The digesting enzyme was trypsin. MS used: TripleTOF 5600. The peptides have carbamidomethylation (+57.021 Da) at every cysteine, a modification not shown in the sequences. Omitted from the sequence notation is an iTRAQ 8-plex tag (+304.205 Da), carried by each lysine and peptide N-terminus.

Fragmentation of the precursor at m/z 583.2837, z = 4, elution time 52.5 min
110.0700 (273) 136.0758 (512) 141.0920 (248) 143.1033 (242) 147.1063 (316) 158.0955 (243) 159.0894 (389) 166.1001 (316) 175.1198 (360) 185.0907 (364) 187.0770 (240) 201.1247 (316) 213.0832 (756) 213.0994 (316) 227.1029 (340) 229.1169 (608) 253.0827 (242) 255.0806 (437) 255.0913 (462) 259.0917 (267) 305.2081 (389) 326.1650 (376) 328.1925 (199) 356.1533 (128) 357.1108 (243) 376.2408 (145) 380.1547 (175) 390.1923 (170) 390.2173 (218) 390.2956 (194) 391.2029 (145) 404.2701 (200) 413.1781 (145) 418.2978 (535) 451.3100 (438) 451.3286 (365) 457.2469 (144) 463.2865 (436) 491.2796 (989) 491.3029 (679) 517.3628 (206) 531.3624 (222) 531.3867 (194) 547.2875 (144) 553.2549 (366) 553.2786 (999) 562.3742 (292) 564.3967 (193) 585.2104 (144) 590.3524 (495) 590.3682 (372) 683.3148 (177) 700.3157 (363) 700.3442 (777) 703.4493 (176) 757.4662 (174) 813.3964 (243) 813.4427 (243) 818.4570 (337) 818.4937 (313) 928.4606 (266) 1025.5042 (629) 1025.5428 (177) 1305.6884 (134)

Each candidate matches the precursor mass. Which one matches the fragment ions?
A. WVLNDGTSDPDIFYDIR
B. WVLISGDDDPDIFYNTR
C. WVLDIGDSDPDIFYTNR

Option C, WVLDIGDSDPDIFYTNR. The number of matched b and y ions is 3 for A, 9 for B and 11 for C.

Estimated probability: 0.99
Fragment ions:
| m/z | ion |
|---|---|
| 175.1198 | y1 |
| 390.2173 | y3 |
| 553.2786 | y4 |
| 700.3442 | y5 |
| 813.4427 | y6 |
| 928.4606 | y7 |
| 1025.5042 | y8 |
| 700.3157 | y12²⁺ |
| 491.3029 | b1 |
| 590.3682 | b2 |
| 703.4493 | b3 |
| 818.4570 | b4 |
| 1305.6884 | b9 |
| 158.0955 | y1-NH3 |
| 683.3148 | y5-NH3 |
| 562.3742 | a2 |
| 136.0758 | Y immonium |
| 159.0894 | W immonium |